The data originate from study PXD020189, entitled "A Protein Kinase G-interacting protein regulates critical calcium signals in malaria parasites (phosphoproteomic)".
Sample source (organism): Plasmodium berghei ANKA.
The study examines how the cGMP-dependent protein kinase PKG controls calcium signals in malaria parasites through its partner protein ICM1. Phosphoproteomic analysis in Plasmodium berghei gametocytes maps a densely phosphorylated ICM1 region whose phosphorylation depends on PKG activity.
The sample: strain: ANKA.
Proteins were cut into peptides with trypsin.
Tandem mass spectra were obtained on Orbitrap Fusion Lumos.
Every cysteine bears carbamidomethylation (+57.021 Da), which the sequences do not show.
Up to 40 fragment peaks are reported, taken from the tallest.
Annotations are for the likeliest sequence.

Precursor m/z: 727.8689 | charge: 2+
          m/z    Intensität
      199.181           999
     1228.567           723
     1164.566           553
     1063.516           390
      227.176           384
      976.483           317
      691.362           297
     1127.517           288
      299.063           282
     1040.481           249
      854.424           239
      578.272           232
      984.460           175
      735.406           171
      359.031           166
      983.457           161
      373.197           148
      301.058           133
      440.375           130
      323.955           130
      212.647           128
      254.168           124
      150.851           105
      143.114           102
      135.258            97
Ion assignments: y5 at 578.272; y6 +I at 691.362; y7 +Y at 854.424; y8 +E at 983.457; y9 +G at 1040.481; y10 +S at 1127.517; y11 +T at 1228.567; b2 +LI at 227.176; y9-CH4SO at 976.483; y10-CH4SO at 1063.516; y11-CH4SO at 1164.566; a2 at 199.181; y8 iso1 at 984.460
Ranking:
1. LITSGEYIQM[Oxidation]AGR, confident, 99%
Elemental formula: C62H103N17O21S; Precursor error: -0.2 ppm; Intensity explained: 74%; Bonds covered: 7 of 12; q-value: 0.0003; Protein: ATP-dependent RNA helicase, putative (PBANKA_0100900, A0A509ADB0); Location: 589-601; Protein's organism: Plasmodium berghei; Residues whose order the peaks leave open: Q9-R13